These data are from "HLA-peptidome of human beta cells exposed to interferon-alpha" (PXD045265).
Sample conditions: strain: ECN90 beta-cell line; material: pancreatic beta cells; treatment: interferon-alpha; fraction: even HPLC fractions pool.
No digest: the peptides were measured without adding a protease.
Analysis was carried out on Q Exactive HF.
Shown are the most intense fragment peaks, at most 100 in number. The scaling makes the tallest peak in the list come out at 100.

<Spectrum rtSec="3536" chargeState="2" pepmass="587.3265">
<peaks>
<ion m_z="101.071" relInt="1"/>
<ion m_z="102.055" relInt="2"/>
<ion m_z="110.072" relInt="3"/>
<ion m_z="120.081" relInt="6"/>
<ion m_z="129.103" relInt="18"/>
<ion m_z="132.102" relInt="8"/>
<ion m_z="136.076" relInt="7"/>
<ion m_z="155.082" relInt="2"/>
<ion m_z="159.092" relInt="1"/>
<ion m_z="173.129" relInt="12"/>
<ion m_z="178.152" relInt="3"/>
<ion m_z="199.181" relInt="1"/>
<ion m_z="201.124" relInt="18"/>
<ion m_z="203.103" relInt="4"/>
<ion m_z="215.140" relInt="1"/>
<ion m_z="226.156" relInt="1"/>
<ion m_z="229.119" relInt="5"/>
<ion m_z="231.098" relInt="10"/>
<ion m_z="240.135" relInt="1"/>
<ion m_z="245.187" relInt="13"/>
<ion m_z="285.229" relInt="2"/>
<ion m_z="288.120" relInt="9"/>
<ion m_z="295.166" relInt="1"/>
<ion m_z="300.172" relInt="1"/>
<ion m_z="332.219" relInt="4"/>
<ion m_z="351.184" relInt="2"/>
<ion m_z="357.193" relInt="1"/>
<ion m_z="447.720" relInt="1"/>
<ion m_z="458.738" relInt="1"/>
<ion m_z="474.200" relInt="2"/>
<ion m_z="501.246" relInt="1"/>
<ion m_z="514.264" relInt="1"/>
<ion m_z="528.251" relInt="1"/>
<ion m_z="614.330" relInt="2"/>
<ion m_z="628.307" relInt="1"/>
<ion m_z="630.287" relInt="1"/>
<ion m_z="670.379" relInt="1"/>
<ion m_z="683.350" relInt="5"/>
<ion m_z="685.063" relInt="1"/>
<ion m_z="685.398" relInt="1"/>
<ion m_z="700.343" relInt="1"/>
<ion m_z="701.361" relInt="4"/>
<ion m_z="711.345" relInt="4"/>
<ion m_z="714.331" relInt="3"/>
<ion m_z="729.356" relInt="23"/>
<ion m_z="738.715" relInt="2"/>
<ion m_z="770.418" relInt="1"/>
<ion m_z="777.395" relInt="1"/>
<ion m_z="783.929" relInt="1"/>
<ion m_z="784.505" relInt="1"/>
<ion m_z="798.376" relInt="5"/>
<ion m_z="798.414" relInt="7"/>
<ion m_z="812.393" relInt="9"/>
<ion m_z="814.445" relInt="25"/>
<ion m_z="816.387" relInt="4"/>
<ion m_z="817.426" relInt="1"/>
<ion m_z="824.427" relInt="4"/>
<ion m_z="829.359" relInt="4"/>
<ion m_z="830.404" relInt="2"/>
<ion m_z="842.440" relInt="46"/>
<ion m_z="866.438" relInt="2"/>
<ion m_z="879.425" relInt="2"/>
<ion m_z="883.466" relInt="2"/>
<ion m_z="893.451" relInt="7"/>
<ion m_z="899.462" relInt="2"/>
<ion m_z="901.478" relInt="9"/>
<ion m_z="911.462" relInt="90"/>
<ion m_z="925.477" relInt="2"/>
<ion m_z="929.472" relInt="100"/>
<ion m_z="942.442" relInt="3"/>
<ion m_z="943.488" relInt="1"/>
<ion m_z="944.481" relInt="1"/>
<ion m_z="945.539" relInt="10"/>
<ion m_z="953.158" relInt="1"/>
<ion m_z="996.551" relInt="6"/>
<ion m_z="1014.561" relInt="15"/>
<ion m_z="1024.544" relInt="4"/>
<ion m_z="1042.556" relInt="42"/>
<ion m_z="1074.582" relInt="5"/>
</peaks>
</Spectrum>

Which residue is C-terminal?
Leucine or isoleucine (L/I)

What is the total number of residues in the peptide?
It contains 10 residues.

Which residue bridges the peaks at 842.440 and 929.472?
The two peaks differ by 87.032; this matches serine (S), residue mass 87.032.

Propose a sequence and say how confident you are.
VEERNTISLL
Confidence: 99%

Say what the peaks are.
[(102.06, "imm E"), (132.10, "y1"), (201.12, "a2"), (215.14, "TI internal"), (229.12, "b2"), (245.19, "y2"), (332.22, "y3"), (501.25, "ERNT internal"), (514.26, "b4"), (628.31, "b5"), (701.36, "a6"), (711.35, "b6-H2O"), (729.36, "b6"), (814.45, "a7"), (824.43, "b7-H2O"), (842.44, "b7"), (901.48, "a8"), (911.46, "b8-H2O"), (929.47, "b8"), (945.54, "y8"), (1014.56, "a9"), (1024.54, "b9-H2O"), (1042.56, "b9"), (1074.58, "y9")]
Likely co-fragmented peptide: TEIDWKAYM(ox), charge 2, m/z 586.77; its peaks: b2 231.10, y4 528.25, y5 714.33, y6 829.36, y7 942.44